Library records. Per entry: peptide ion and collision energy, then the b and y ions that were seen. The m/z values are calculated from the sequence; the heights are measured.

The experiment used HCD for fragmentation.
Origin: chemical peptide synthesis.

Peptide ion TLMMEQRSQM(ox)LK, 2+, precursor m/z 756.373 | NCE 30
* 147.113|342 y1
* 215.139|999 b2
* 260.197|277 y2
* 346.180|372 b3
* 407.232|104 y3
* 583.786|95 y9^2
* 606.263|50 b5
* 622.323|67 y5
* 626.778|245 b10^2
* 649.307|719 y10^2
* 705.849|208 y11^2
* 906.483|227 y7
* 1035.525|264 y8
* 1105.513|295 b9
* 1166.566|307 y9
* 1252.548|106 b10
* 1297.606|497 y10
* 1365.632|175 b11

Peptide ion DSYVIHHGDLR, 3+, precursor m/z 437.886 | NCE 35
* 175.119|94 y1
* 203.066|107 b2
* 288.203|999 y2
* 299.159|215 y5^2
* 366.130|26 b3
* 367.688|564 y6^2
* 403.230|20 y3
* 424.230|238 y7^2
* 460.251|223 y4
* 465.198|6 b4
* 473.764|228 y8^2
* 555.296|127 y9^2
* 597.310|545 y5
* 598.812|26 y10^2
* 734.369|211 y6
* 847.453|73 y7
* 909.421|6 b8
* 946.522|8 y8

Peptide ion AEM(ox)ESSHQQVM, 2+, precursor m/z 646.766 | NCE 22
* 150.058|100 y1
* 201.087|120 b2
* 249.127|279 y2
* 348.122|87 b3
* 477.165|61 b4
* 522.706|999 b9^2
* 546.726|220 y9^2
* 572.240|831 b10^2
* 816.367|82 y7
* 916.346|75 b8
* 945.409|109 y8
* 1044.405|482 b9
* 1092.445|170 y9
* 1143.474|142 b10

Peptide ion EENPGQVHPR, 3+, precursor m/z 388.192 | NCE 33
* 175.119|678 y1
* 272.172|901 y2
* 318.682|297 y5^2
* 347.193|278 y6^2
* 395.720|999 y7^2
* 409.231|553 y3
* 508.299|342 y4
* 636.358|374 y5
* 693.379|577 y6

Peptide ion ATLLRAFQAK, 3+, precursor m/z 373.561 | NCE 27
* 147.113|155 y1
* 173.092|124 b2
* 218.150|125 y2
* 247.142|2 y4^2
* 286.176|2 b3
* 346.208|15 y3
* 360.711|41 y6^2
* 387.237|2 b7^2
* 417.253|381 y7^2
* 451.266|4 b8^2
* 473.795|999 y8^2
* 486.785|7 b9^2
* 493.277|15 y4
* 524.319|593 y9^2
* 555.361|9 b5
* 564.314|32 y5
* 626.398|2 b6
* 720.415|22 y6
* 833.499|33 y7
* 901.525|40 b8
* 946.583|2 y8

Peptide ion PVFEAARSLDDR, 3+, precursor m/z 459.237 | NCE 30
* 175.119|149 y1
* 197.128|161 b2
* 290.146|399 y2
* 344.197|16 b3
* 416.717|12 y7^2
* 452.236|103 y8^2
* 516.757|115 y9^2
* 518.257|17 y4
* 543.783|24 b10^2
* 590.291|999 y10^2
* 601.296|10 b11^2
* 605.289|25 y5
* 639.826|460 y11^2
* 761.390|15 y6

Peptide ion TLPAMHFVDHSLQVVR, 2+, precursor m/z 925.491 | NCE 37
* 175.119|481 y1
* 215.139|187 b2
* 501.314|178 y4
* 668.860|293 y11^2
* 701.430|312 y6
* 734.380|151 y12^2
* 818.425|162 y14^2
* 838.489|999 y7
* 953.516|438 y8
* 1052.585|492 y9
* 1199.653|747 y10
* 1336.712|360 y11

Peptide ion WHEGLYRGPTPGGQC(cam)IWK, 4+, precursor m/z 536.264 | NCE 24
* 147.113|95 y1
* 303.657|37 y4^2
* 324.146|93 b2
* 333.192|155 y2
* 367.686|11 y5^2
* 396.197|35 y6^2
* 446.276|82 y3
* 451.223|61 b12^3
* 453.188|14 b3
* 470.230|54 b13^3
* 473.234|496 y8^2
* 500.243|65 b8^2
* 507.254|20 y13^3
* 548.770|14 b9^2
* 566.260|38 b15^3
* 599.294|999 b10^2
* 600.795|55 y11^2
* 606.307|330 y4
* 665.981|17 b17^3
* 676.331|166 b12^2
* 704.841|185 b13^2
* 734.365|72 y5
* 768.871|129 b14^2
* 791.387|108 y6
* 848.408|228 y7
* 848.886|39 b15^2
* 905.428|41 b16^2
* 945.461|63 y8

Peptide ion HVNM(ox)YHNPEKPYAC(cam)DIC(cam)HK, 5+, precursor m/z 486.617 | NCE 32
* 147.113|292 y1
* 237.135|412 b2
* 279.147|303 y4^2
* 284.172|314 y2
* 351.178|129 b3
* 388.504|318 y9^3
* 399.671|276 b6^2
* 416.676|104 y6^2
* 444.202|863 y3
* 452.194|181 y7^2
* 456.693|999 b7^2
* 474.216|150 y11^3
* 498.213|207 b4
* 505.219|135 b8^2
* 506.567|122 y12^3
* 533.245|116 b13^3
* 533.726|254 y8^2
* 557.286|247 y4
* 569.740|166 b9^2
* 582.252|586 y9^2
* 586.589|43 b14^3
* 624.931|168 b15^3
* 646.300|41 y10^2
* 661.276|195 b5
* 672.313|324 y5
* 798.335|100 b6
* 832.344|196 y6
* 903.381|318 y7
* 912.378|203 b7
* 1066.444|122 y8

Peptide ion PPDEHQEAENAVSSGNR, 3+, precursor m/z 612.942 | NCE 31
* 175.119|56 y1
* 346.183|100 y3
* 352.654|73 b6^2
* 417.175|354 b7^2
* 433.215|167 y4
* 452.693|322 b8^2
* 517.215|434 b9^2
* 520.247|999 y5
* 574.236|717 b10^2
* 576.241|143 b5
* 609.755|574 b11^2
* 619.316|580 y6
* 690.353|214 y7
* 804.396|576 y8
* 833.342|92 b7
* 870.383|470 y16^2
* 933.438|120 y9

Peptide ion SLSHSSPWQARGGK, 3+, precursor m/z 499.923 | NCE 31
* 131.081|21 y3^2
* 147.113|141 y1
* 201.123|329 b2
* 261.156|28 y3
* 288.155|29 b3
* 308.680|28 y6^2
* 348.669|64 b7^2
* 417.257|71 y4
* 425.214|78 b4
* 450.246|413 y8^2
* 488.294|585 y5
* 493.762|152 y9^2
* 512.246|100 b5
* 537.278|412 y10^2
* 599.278|243 b6
* 605.807|427 y11^2
* 616.353|790 y6
* 619.307|23 b11^2
* 649.323|999 y12^2
* 676.329|111 b13^2
* 696.331|128 b7
* 802.432|214 y7
* 882.410|79 b8
* 899.485|220 y8
* 986.517|130 y9
* 1073.549|201 y10

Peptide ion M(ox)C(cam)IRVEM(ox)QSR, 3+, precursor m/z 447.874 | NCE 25
* 175.119|73 y1
* 262.151|99 y2
* 269.126|50 y4^2
* 289.133|76 b4^2
* 308.073|139 b2
* 390.210|184 y3
* 403.188|105 b6^2
* 421.157|26 b3
* 461.232|594 y7^2
* 517.774|999 y8^2
* 537.245|150 y4
* 597.790|589 y9^2
* 666.288|65 y5
* 765.356|22 y6
* 805.370|18 b6

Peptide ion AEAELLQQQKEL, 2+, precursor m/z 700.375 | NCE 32
* 132.102|44 y1
* 201.087|999 b2
* 261.145|32 y2
* 272.124|365 b3
* 389.239|278 y3
* 401.167|328 b4
* 443.753|4 y7^2
* 514.251|260 b5
* 517.298|107 y4
* 600.335|11 y10^2
* 627.335|229 b6
* 645.357|118 y5
* 755.393|289 b7
* 773.415|185 y6
* 883.452|39 b8
* 886.499|258 y7
* 999.583|170 y8
* 1011.511|32 b9
* 1128.626|85 y9
* 1139.605|5 b10
* 1199.663|131 y10
* 1268.648|23 b11